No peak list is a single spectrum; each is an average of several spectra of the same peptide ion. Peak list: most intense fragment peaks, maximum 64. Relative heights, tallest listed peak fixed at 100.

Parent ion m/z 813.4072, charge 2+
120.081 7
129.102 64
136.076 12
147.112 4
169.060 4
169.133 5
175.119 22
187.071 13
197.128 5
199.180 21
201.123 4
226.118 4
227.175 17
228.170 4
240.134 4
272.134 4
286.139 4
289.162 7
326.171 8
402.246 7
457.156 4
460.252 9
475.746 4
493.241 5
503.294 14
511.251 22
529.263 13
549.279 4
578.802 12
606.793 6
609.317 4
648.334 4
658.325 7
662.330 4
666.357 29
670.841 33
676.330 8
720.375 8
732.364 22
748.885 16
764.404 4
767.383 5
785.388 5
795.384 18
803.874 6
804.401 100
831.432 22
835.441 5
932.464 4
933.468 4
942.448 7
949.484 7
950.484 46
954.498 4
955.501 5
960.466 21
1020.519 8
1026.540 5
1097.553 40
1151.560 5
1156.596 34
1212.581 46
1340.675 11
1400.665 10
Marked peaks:
- imm(F), 120.081
- imm(Y), 136.076
- b2-H2O, 169.060
- y1, 175.119
- b2, 187.071
- internal-VK, 228.170
- y2-NH3, 272.134
- b3, 286.139
- y2, 289.162
- y3, 402.246
- y7^2, 475.746
- y4, 503.294
- b5-H2O, 511.251
- b5, 529.263
- y8^2, 549.279
- y9^2, 606.793
- a6, 648.334
- b6-H2O, 658.325
- y10-NH3^2, 662.330
- y5, 666.357
- y10^2, 670.841
- b6, 676.330
- y11^2, 720.375
- y12^2, 748.885
- b7-H2O, 795.384
- p-H2O^2, 804.401
- a8, 932.464
- a8 isotope, 933.468
- b8-H2O, 942.448
- y7, 950.484
- b8, 960.466
- y8, 1097.553
- y9, 1212.581
- y10, 1340.675
Suggested sequence: EGVKDFHFYTLNR, 99%
Calculated monoisotopic mass: 1624.7998 Da
Backbone bonds with an ion: 11 of 12
Protein match: 5,10-methylenetetrahydrofolate reductase (metF, P0AEZ1)
Residues: 267-279

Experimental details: The sample originates from Escherichia coli. How were the ions fragmented? By HCD.